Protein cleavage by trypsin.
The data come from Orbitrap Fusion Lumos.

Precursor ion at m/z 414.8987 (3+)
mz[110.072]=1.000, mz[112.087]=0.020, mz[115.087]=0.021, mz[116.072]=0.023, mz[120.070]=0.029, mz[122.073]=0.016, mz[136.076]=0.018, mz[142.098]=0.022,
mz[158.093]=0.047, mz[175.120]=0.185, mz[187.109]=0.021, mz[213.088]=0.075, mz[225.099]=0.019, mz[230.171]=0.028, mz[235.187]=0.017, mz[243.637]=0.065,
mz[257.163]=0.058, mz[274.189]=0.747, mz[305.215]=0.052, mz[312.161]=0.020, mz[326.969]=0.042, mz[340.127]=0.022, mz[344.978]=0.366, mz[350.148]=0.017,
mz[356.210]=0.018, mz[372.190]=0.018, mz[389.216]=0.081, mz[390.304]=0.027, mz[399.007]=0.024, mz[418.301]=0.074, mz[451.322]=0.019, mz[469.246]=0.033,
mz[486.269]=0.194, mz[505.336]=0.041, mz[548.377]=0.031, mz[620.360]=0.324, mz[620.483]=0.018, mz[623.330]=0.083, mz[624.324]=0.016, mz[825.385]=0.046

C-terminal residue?
Arginine, written R.

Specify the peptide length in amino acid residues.
8 residues long.

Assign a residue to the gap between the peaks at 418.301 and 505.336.
For a gap of 87.035, the match is serine (S), with residue mass 87.032.

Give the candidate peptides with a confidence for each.
[TMTpro]-LSDHPDVR, 0.99

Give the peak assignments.
y1 +R at 175.120 | y2 +V at 274.189 | y3 +D at 389.216 | y4 +P at 486.269 | y4^2+ at 243.637 | y5 +H at 623.330 | y7 +SD at 825.385 | b1 +[TMTpro]-L at 418.301 | b2 +S at 505.336 | b3 +D at 620.360 | y1-NH3 at 158.093 | y2-NH3 at 257.163 | y3-NH3 at 372.190 | y4-NH3 at 469.246 | a1 at 390.304 | int PD at 213.088 | int SDH at 340.127 | int DHP at 350.148 | immonium H at 110.072 | immonium R-NH3 at 112.087 | whole tag at 305.215

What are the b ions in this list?
b1, b2 and b3.